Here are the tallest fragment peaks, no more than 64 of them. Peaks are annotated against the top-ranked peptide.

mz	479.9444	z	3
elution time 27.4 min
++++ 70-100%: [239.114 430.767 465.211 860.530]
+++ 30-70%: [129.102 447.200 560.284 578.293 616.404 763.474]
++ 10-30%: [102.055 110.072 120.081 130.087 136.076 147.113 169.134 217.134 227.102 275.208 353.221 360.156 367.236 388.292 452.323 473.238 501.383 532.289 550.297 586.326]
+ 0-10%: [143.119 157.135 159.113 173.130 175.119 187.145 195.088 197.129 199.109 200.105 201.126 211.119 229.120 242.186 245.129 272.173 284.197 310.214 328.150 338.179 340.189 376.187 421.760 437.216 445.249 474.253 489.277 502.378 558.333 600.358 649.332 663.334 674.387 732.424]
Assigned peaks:
102.055: E immonium
110.072: H immonium
120.081: F immonium
129.102: y(1)-H2O+
130.087: y(1)-NH3+
147.113: y(1)+
199.109: int TP
201.126: int DL-CO
211.119: a(2)+
217.134: int PF-CO
227.102: int PE
229.120: int DL
239.114: b(2)+
242.186: int IK
245.129: int PF
275.208: y(2)+
328.150: int TPE
338.179: b(6)++
340.189: int PEI
360.156: int PFD
376.187: int FDL
388.292: y(3)+
421.760: y(7)-H2O++
430.767: y(7)++
437.216: a(4)+
447.200: b(4)-H2O+
465.211: b(4)+
473.238: int IPFD
501.383: y(4)+
550.297: a(5)+
560.284: b(5)-H2O+
578.293: b(5)+
586.326: int PFDLI
600.358: y(10)++
616.404: y(5)+
763.474: y(6)+
860.530: y(7)+
First choice: HTPEIPFDLIKK
Estimated probability: 0.99
Mods: none
Theoretical neutral mass: 1436.8028 Da
Bonds covered: 9 of 11
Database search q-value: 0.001
Source protein: GMP synthase [glutamine-hydrolyzing] subunit B (guaAB, Q6LYU3)
Location: 269-280
Neutral mass: 1436.811 Da
Order not fixed by the main ion series: H1-T2, P3-E4

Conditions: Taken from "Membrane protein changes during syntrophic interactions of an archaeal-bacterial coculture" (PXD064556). Organisms in this study: Nitratidesulfovibrio vulgaris str. Hildenborough and Methanococcus maripaludis S2. Sample conditions: treatment: monoculture; material: whole cells; medium: CCMA medium, anaerobic, 37 °C; time: stationary phase. Enzymatic digestion was performed using trypsin. Acquired on Orbitrap Exploris 480 with HCD.